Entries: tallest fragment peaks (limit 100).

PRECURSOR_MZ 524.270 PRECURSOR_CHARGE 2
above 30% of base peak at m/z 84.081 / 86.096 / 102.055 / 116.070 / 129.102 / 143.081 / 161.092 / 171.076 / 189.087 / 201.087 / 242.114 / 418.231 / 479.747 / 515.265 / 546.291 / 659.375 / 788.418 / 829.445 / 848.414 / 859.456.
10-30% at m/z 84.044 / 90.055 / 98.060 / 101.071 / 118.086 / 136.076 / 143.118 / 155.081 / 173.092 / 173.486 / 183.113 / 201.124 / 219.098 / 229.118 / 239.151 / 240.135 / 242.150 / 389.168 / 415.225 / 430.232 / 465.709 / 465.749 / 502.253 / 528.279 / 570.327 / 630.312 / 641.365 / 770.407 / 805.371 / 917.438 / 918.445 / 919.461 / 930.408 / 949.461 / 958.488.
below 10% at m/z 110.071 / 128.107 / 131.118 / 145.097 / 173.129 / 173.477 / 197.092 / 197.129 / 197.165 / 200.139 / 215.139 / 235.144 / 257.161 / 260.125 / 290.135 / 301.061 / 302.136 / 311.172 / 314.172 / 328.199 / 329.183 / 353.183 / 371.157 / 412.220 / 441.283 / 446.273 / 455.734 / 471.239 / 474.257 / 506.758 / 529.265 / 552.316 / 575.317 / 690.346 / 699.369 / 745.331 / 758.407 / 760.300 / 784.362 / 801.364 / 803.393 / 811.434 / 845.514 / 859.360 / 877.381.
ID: STAELQKAEA (0.99)
Mods: none
Formula: C43H74N12O18
Bond coverage: 8 of 9
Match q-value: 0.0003
Protein match: Multidrug resistance-associated protein 1 (ABCC1, P33527)
Protein's organism: Homo sapiens
Precursor neutral mass: 1046.525 Da
Stretches of unproven order: S1-T2
Annotation: 84.044 -> Imm-E-H2O, 84.081 -> Imm-K-NH3, 86.096 -> Imm-L/I, 90.055 -> y1, 101.071 -> Imm-Q, 102.055 -> Imm-E, 145.097 -> internal TA-CO, 155.081 -> internal TA-H2O, 161.092 -> a2, 171.076 -> b2-H2O, 173.092 -> internal TA, 189.087 -> b2, 200.139 -> internal KA, 201.087 -> y2-H2O, 219.098 -> y2, 242.114 -> b3-H2O, 242.150 -> internal LQ, 257.161 -> internal QK, 260.125 -> b3, 290.135 -> y3, 302.136 -> internal TAE, 311.172 -> internal KAE-H2O, 314.172 -> internal AEL, 328.199 -> internal QKA, 329.183 -> internal KAE, 371.157 -> b4-H2O, 389.168 -> b4, 415.225 -> b8++, 418.231 -> y4, 430.232 -> y8++, 441.283 -> internal LQKA, 471.239 -> b9-NH3++, 474.257 -> a5, 479.747 -> b9++, 502.253 -> b5, 515.265 -> precursor-H2O++, 528.279 -> y5-H2O, 529.265 -> y5-NH3, 546.291 -> y5, 630.312 -> b6, 641.365 -> y6-H2O, 659.375 -> y6, 758.407 -> b7, 770.407 -> y7-H2O, 788.418 -> y7, 811.434 -> b8-H2O, 829.445 -> b8, 859.456 -> y8, 958.488 -> b9

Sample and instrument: Organism: Homo sapiens. Experimental condition: run type: fraction series; strain: SK-N-MC expressing HLA-A*02:01; material: cells; health: Ewing sarcoma; treatment: interferon gamma; dose: 100 IU/mL; time: 24 h; extract: HLA class I peptides (bb7.2 immunoprecipitation); fraction: 9. Enzyme field: none; sample not digested. MS/MS on Orbitrap Fusion, fragmentation by HCD.